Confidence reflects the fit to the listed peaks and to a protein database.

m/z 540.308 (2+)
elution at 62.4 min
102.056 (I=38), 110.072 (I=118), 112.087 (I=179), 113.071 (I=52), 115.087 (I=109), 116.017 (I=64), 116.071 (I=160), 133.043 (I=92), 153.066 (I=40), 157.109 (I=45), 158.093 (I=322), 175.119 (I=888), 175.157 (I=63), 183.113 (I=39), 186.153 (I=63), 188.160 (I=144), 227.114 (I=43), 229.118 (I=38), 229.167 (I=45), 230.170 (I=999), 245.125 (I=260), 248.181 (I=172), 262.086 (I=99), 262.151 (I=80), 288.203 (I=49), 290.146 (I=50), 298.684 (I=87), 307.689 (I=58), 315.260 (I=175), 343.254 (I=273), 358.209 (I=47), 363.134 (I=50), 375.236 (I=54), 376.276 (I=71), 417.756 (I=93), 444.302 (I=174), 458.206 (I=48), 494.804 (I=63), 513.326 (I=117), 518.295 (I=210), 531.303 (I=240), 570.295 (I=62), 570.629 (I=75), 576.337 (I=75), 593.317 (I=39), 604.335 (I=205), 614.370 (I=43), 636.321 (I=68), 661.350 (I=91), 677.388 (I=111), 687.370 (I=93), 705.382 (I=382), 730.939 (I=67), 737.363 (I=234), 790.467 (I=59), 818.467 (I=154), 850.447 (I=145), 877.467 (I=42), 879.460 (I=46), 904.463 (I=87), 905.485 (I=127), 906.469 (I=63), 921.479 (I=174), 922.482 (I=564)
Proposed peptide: (tmt)-LTC(cam)TLSR
Confidence: near certain
Other possibilities: none close
Modified residues: a TMT 6/10/11-plex tag on the N-terminus and carbamidomethylation on C3; Chemical formula: C42[13C]4H83N12[15N]O14S; Monoisotopic mass: 1078.6008 Da; Backbone bonds with an ion: 6 of 6; Measured neutral mass: 1078.601 Da
Fragment assignments:
* 112.087 = imm(R-NH3)
* 133.043 = imm(C(cam))
* 157.109 = y1-H2O
* 158.093 = y1-NH3
* 175.119 = y1
* 230.170 = tag ion
* 245.125 = y2-NH3
* 262.086 = internal TC(cam)
* 262.151 = y2
* 315.260 = a1
* 343.254 = b1
* 358.209 = y3-NH3
* 363.134 = internal TC(cam)T
* 375.236 = y3
* 444.302 = b2
* 531.303 = parent-H2O 2+
* 576.337 = a3
* 604.335 = b3
* 636.321 = y5
* 677.388 = a4
* 687.370 = b4-H2O
* 705.382 = b4
* 737.363 = y6
* 790.467 = a5
* 818.467 = b5

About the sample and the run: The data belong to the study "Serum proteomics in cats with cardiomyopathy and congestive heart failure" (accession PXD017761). The sample material stems from Felis catus. Sample details: material: serum. Proteolytic enzyme: trypsin. MS used: Q Exactive.